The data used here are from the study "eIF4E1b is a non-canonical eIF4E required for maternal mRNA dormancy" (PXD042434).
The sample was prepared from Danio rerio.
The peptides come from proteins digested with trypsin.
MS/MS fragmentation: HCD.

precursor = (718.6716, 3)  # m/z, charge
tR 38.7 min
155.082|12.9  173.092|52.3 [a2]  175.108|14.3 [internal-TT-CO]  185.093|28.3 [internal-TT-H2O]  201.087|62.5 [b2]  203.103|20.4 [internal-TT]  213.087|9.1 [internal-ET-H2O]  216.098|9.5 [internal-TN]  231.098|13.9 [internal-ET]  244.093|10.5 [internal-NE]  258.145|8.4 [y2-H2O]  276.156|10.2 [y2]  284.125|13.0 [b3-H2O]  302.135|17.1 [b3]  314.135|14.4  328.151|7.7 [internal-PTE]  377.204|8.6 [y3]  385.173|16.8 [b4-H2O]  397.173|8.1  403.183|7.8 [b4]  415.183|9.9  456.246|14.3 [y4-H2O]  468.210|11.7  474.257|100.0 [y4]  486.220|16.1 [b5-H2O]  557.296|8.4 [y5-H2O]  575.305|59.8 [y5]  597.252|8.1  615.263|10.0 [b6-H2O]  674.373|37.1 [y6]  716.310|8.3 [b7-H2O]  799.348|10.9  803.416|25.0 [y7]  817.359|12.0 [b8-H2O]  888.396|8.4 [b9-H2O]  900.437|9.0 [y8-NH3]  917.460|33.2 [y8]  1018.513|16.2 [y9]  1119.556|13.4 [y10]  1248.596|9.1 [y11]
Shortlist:
1) AETTTETTAETTNEVTPTEK (0.99)
Modified residues: none | Formula: C87H144N22O41 | Monoisotopic mass: 2152.9859 Da | Matched intensity: 90% | Cleavages seen: 13 of 19 | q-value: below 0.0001 | Neutral mass: 2152.993 Da